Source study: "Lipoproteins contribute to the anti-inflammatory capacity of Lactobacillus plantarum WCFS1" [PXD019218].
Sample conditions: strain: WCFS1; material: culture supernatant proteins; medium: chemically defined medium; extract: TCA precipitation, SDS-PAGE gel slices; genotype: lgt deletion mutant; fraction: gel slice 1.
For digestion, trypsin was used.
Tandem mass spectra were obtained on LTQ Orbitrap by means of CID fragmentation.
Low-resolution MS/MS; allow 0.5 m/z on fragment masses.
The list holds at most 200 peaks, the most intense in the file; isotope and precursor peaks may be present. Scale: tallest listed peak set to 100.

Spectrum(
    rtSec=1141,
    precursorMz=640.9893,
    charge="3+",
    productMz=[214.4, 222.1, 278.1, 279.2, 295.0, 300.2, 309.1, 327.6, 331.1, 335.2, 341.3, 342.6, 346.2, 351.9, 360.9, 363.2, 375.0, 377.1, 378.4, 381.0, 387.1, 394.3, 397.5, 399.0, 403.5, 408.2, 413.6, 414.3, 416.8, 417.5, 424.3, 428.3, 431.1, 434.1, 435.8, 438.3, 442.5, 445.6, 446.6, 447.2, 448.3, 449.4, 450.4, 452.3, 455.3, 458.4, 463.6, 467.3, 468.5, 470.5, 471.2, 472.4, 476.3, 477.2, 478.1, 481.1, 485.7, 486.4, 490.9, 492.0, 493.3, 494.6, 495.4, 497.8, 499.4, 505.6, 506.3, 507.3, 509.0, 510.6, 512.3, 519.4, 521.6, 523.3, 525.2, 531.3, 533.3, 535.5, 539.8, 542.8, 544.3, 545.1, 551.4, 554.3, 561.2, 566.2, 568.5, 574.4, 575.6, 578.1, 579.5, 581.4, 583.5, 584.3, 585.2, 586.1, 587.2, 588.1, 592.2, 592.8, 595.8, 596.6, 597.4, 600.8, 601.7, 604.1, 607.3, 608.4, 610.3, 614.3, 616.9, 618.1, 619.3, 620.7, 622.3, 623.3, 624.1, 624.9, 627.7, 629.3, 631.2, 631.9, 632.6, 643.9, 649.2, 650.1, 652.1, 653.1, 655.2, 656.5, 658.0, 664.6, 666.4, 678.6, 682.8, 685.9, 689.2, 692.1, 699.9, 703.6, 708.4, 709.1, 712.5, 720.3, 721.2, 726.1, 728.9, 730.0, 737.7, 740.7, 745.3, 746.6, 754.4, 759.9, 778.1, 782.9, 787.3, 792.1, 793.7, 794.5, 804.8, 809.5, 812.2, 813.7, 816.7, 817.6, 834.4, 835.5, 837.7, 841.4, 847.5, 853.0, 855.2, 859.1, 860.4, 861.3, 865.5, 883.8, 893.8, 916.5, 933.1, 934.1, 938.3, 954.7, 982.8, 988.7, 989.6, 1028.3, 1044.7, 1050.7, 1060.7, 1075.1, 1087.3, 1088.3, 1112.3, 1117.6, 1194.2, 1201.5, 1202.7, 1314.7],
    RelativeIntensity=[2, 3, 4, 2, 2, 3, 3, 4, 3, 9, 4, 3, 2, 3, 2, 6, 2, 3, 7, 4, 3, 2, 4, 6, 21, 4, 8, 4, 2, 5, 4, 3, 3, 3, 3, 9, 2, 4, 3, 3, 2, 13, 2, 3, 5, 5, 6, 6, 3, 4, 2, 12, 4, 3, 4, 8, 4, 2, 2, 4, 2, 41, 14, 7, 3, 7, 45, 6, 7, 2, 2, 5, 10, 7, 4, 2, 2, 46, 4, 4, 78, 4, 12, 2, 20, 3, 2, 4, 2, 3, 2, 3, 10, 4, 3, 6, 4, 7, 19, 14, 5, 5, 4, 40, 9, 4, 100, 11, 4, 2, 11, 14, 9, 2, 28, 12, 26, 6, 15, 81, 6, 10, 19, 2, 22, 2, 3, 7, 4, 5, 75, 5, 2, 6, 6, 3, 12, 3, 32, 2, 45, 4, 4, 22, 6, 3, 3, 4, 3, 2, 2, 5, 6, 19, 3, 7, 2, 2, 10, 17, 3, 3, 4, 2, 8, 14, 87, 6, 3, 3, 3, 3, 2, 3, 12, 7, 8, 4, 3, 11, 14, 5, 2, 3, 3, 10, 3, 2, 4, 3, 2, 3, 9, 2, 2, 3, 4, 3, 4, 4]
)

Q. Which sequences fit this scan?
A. RFVSAQGNQVNITGNC(cam)R
Probability: 0.99

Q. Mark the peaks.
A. y2 = 335.2, y3 = 449.4, y4 = 506.3, y5 = 607.3, y6 = 720.3, y7 = 834.4, y11++ = 616.9, y14++ = 759.9, b3 = 403.5, b5 = 561.2, b8 = 860.4, b9 = 988.7, b9++ = 494.6, b10++ = 544.3, b12 = 1314.7, b12++ = 658.0, b13++ = 708.4, y8-NH3 = 916.5, b4-H2O = 472.4, b10-H2O++ = 535.5, y3 M+1 = 450.4, y4 M+1 = 507.3, y5 M+1 = 608.4, y6 M+1 = 721.2, y7 M+1 = 835.5, b8 M+1 = 861.3, b9 M+1 = 989.6